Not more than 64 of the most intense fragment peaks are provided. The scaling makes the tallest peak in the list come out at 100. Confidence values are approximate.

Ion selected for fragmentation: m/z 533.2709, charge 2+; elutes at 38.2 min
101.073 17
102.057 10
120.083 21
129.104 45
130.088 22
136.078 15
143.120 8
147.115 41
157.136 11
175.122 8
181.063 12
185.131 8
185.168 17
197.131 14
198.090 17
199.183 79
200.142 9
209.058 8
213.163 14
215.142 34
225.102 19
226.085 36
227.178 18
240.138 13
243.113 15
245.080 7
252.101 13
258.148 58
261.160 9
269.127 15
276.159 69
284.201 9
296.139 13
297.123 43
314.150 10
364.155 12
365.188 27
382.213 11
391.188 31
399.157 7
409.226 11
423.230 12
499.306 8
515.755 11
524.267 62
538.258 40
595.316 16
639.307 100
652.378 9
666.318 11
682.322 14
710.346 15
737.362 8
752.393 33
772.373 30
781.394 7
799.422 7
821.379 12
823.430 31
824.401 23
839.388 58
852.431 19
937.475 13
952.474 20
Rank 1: QNALTFDEK
Estimated confidence: 99%
PTMs: none
Elemental formula: C46H72N12O17
Mass error: +12.6 ppm
Protein: COG1399 protein in cluster with ribosomal protein L32p, Firmicutes subfamily (C122C_0995, A0A9Q3SZ88)
Organism: Leuconostoc gasicomitatum
Precursor neutral mass: 1064.527 Da
Stretches of unproven order: none
Peak annotations: 147.115 [y1], 276.159 [y2], 391.188 [y3], 538.258 [y4], 639.307 [y5], 752.393 [y6], 823.430 [y7], 937.475 [y8], 243.113 [b2], 314.150 [b3], 129.104 [y1-H2O], 130.088 [y1-NH3], 258.148 [y2-H2O], 225.102 [b2-H2O], 226.085 [b2-NH3], 296.139 [b3-H2O], 297.123 [b3-NH3], 409.226 [b4-H2O], 772.373 [b7-H2O], 101.073 [a1], 524.267 [parent-H2O^2+], 157.136 [internal-AL-CO], 185.131 [internal-AL], 197.131 [internal-LT-H2O], 215.142 [internal-LT], 245.080 [internal-DE], 364.155 [internal-TFD], 102.057 [imm. E], 120.083 [imm. F]
Probably mixed in: VLAVGSEAYR [z=2] - 175.122 [y1], 213.163 [b2], 284.201 [b3], 682.322 [y6], 781.394 [y7], 852.431 [y8]

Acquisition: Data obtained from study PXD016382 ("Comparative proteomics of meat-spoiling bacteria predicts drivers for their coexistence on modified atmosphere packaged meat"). Sample conditions: material: bacterial cells; medium: meat simulation medium; time: exponential growth phase. Digestion protease: trypsin. The measurements used Q Exactive HF-X as the mass spectrometer and HCD for fragmentation.